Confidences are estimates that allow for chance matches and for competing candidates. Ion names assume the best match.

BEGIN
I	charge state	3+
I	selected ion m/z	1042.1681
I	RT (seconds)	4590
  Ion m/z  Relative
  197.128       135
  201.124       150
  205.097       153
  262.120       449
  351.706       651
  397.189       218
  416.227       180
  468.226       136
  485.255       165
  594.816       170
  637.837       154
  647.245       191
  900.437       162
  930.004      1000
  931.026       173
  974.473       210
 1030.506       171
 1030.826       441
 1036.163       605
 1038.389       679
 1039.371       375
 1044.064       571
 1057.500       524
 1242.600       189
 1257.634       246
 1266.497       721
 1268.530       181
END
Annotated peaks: 351.706 [y6^2+], 416.227 [y7^2+ +E], 637.837 [y11^2+], 930.004 [y17^2+], 1044.064 [y19^2+ +LD], 205.097 [b2 +GF], 262.120 [b3 +G], 647.245 [b6 +YAE(na)], 1038.389 [b9 +FED], 1266.497 [b11 +LD], 485.255 [y4-NH3], 1057.500 [y9-NH3], 1257.634 [y11-NH3], 1036.163 [p-H2O^3+], 201.124 [SL internal]
Ranking: {"GFGYAEFEDLDSLLSALSLNEESLGNRR and a sodium ion in place of a proton (+21.982 Da), position not fixed by the fragments": "40%", "anything else": "60%"}
Neutral mass: 3123.482 Da

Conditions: Sample species: Homo sapiens. Experimental condition: strain: HUDEP-2. Proteins were proteolysed with trypsin. Precursors were fragmented using HCD; instrument: Q Exactive.